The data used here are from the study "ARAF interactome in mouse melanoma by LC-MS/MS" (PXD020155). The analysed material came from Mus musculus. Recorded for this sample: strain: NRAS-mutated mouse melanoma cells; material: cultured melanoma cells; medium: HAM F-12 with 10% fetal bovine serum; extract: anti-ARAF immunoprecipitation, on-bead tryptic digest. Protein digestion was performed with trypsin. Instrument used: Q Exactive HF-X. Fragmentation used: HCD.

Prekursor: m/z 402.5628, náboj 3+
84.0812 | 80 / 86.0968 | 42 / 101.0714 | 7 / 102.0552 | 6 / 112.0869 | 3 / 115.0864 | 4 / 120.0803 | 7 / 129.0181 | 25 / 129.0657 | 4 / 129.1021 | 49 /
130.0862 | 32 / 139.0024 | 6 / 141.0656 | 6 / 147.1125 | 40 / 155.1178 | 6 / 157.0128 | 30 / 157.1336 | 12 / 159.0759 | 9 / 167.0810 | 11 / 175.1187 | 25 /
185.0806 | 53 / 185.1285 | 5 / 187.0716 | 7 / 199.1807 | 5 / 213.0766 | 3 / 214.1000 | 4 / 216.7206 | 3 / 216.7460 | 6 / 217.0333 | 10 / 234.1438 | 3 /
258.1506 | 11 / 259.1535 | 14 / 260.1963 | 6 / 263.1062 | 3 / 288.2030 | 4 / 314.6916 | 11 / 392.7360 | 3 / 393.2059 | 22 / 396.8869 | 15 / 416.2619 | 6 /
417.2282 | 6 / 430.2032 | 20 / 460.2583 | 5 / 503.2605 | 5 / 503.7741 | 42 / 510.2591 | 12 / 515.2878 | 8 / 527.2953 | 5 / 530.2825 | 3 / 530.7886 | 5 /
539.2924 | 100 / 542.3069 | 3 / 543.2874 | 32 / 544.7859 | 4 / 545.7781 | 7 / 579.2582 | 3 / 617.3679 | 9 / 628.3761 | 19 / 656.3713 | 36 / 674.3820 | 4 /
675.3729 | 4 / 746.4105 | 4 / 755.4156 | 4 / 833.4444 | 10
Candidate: KASFLRAQER (confidence 99%)
Formula: C52H88N18O15
Error: -0.9 ppm
Explained intensity: 36%
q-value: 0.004
Protein match: Large ribosomal subunit protein uL18 (Rpl5, P47962)
Location: 284-293
Species: Mus musculus
Neutral mass: 1204.667 Da
Order not fixed by the main ion series: F4-R6, A7-E9
Annotated peaks:
175.12 → y1
503.26 → y4
460.26 → y7 2+
503.77 → y8 2+
539.29 → y9 2+
755.42 → y6-NH3
530.28 → y9-H2O 2+
396.89 → precursor-NH3 3+
84.08 → imm(K-NH3)
86.10 → imm(L/I)
101.07 → imm(Q)
102.06 → imm(E)
112.09 → imm(R-NH3)
120.08 → imm(F)